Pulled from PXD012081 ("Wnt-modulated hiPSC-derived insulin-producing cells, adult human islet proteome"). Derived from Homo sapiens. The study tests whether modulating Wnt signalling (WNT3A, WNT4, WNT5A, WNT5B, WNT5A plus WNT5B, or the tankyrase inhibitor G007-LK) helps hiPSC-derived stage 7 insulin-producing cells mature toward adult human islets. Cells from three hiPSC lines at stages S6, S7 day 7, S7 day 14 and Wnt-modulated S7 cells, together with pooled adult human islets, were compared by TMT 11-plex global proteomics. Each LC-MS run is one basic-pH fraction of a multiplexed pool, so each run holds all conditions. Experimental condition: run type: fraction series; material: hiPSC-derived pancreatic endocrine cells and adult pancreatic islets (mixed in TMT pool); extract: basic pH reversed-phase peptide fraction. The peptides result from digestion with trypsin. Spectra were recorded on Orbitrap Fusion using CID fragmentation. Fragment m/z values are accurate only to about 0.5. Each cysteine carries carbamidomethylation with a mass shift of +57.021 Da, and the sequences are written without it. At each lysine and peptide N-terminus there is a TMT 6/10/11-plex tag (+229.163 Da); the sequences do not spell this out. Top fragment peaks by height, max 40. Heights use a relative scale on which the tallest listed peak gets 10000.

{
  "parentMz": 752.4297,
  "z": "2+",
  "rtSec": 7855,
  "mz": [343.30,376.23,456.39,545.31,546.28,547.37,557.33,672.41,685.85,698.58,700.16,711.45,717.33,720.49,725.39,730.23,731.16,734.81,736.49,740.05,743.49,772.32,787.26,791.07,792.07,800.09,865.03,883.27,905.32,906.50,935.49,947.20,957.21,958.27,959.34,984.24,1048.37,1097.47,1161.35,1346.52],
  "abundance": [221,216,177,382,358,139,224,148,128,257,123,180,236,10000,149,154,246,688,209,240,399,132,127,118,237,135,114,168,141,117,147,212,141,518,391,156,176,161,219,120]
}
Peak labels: 1161.35 y_10 | 343.30 b_1 +L | 743.49 precursor-H2O 2+
Best candidate: LLTGWM(+15.99)PTAIR (0.90)
Chemical formula: C66[13C]4H115N16[15N]O17S
Protein match: Nuclear pore complex protein Nup160 (NUP160, Q12769)
Location: 266-276
Taxon: Homo sapiens
Observed mass: 1502.845 Da
Order not shown by the fragments: L2-R11